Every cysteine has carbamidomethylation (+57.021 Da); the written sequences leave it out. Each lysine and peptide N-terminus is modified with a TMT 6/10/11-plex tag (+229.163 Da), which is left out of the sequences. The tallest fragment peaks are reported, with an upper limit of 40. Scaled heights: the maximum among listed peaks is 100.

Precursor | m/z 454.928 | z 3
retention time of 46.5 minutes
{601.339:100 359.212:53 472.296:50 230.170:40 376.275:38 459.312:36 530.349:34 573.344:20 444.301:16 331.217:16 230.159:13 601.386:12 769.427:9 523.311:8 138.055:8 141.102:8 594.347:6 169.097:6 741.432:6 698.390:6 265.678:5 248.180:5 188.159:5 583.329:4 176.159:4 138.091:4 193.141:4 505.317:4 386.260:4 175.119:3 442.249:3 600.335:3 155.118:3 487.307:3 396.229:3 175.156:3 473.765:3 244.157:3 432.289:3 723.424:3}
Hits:
  EIEPAAM(ox)K | confident
Mods: oxidation on M7
Monoisotopic mass: 1361.7630 Da
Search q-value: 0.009
Protein: Nucleolin (NCL, P19338)
Location: 169-176
Protein's organism: Homo sapiens
Order not fixed by the main ion series: none
Explained peaks: y1 +K (376.275) | y2 +M(ox) (523.311) | y3 +A (594.347) | b1 +E (359.212) | b2 +I (472.296) | b3 +E (601.339) | b4 +P (698.390) | b5 +A (769.427) | y2-CH4SO (459.312) | y3-CH4SO (530.349) | y4-CH4SO (601.386) | b3-H2O (583.329) | a1 (331.217) | a2 (444.301) | a3 (573.344) | a5 (741.432) | int(PA-CO) (141.102) | int(PA) (169.097) | whole tag (230.170)

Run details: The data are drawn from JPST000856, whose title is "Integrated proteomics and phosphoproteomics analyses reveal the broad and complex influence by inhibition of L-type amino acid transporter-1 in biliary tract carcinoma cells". The sample comes from Homo sapiens. Sample details: strain: KKU-213; material: biliary tract cancer cells; extract: IMAC phosphopeptide enrichment. Proteins were proteolysed with trypsin. Mass spectrometer: Q Exactive.